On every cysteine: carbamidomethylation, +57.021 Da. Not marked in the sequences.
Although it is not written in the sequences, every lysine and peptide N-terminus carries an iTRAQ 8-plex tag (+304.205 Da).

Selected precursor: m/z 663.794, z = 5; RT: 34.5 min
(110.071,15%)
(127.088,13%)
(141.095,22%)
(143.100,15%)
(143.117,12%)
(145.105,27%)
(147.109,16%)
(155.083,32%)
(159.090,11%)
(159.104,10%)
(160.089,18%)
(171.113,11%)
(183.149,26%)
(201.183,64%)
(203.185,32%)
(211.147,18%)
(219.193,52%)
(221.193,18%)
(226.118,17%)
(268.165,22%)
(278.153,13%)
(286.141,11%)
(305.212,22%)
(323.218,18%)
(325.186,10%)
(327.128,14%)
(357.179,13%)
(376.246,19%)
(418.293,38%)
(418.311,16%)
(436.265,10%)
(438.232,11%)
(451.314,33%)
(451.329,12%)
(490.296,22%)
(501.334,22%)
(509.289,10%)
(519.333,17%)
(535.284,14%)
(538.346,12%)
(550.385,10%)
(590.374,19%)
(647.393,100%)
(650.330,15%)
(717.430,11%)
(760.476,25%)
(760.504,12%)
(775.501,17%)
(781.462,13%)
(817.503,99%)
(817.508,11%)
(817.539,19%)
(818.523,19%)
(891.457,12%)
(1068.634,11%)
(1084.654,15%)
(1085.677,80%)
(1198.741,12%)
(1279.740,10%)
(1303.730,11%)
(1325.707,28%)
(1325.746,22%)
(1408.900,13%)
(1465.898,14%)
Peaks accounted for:
| m/z | ion |
|---|---|
| 226.12 | int(AGP) |
| 268.17 | int(LGP) |
| 305.21 | tag ion |
| 325.19 | int(PQV) |
| 418.29 | b1 |
| 438.23 | int(PPTAA) |
| 451.31 | y1 |
| 501.33 | b2-H2O |
| 519.33 | b2 |
| 535.28 | int(PPPTAA) |
| 550.39 | y2 |
| 590.37 | b3 |
| 647.39 | b4 |
| 760.48 | b5 |
| 775.50 | y4 |
| 817.51 | b6 |
| 1068.63 | y7-NH3 |
| 1085.68 | y7 |
| 1198.74 | y8 |
| 1325.75 | y25-H2O(2+) |
| 1408.90 | y10 |
| 1465.90 | y11 |
Proposed peptides:
1. LTAGLGPPPTAAAGLDAAGPLLPGRPQVK	probable
Calculated monoisotopic mass: 3313.9336 Da
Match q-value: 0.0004
Observed mass: 3313.934 Da
Residues whose order the peaks leave open: P7-A18, P20-L21, P23-R25, P26-Q27

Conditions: Organism: Mus musculus. Proteolysis: trypsin. MS used: TripleTOF 5600.